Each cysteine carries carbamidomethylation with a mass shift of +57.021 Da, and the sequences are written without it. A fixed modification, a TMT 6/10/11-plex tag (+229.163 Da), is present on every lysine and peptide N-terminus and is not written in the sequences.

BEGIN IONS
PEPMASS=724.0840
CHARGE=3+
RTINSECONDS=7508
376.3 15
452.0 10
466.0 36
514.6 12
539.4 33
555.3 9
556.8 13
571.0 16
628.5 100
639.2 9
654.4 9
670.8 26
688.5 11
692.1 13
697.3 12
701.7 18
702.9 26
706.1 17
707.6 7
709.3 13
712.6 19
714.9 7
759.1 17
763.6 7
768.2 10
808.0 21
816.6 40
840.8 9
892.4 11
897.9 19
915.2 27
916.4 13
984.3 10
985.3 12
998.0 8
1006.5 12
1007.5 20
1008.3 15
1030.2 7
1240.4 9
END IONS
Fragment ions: y1 (376.3), b4^2 (466.0), b5^2 (514.6), y2 (539.4), b6^2 (571.0), b7^2 (628.5), y3 (654.4), b9^2 (759.1), y4 (768.2), b10^2 (816.6), b11^2 (897.9)
Suggested sequence: IKTEPLDFNDYK, 99%
Modifications: only the fixed ones; Elemental formula: C92[13C]12H163N18[15N]3O28; Theoretical neutral mass: 2169.2290 Da; Precursor error: +0.5 ppm; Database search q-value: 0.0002; Protein's organism: Homo sapiens; Observed mass: 2169.230 Da; Residues the ladder does not order: I1-E4

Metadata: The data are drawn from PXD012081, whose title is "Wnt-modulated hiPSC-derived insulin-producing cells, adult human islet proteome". The sample originates from Homo sapiens. Recorded for this sample: run type: fraction series; material: hiPSC-derived pancreatic endocrine cells and adult pancreatic islets (mixed in TMT pool); extract: basic pH reversed-phase peptide fraction. Cleaved with trypsin. Mass spectrometer: Orbitrap Fusion. Fragmentation method: CID. Fragment tolerance: 0.5 m/z.